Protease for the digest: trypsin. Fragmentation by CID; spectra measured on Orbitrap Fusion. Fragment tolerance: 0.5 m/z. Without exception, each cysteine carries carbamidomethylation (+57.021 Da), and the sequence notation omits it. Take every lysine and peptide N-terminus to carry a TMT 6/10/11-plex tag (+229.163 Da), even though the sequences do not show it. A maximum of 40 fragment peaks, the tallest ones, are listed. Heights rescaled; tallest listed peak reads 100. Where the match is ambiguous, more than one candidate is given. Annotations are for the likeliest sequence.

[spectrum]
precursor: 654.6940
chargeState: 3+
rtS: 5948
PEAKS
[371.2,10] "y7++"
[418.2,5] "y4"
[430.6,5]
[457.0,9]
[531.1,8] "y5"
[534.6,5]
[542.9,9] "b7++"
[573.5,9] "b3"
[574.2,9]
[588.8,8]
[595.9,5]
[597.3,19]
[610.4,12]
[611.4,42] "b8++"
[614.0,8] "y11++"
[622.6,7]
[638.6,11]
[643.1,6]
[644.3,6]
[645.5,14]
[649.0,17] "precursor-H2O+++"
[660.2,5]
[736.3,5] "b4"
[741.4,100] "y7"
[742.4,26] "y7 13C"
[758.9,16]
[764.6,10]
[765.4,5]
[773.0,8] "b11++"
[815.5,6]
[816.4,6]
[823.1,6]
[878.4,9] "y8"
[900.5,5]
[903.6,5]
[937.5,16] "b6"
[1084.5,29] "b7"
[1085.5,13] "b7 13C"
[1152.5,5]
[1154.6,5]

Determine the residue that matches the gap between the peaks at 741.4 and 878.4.
The difference is 137.0, which corresponds to histidine (H), residue mass 137.1.

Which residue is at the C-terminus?
R (arginine).

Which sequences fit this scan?
ELTYSNFHPLLVSGR
Confidence in the match: 99%

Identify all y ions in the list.
y4, y5, y7, y8 and y11.

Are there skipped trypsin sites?
Count: 0.

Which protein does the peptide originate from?
Lymphocyte antigen 75 (LY75, O60449), residues 1030 to 1044.

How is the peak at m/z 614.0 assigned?
That's y11++ at m/z 614.0, in other words the last 11 residues (SNFHPLLVSGR), charge 2+.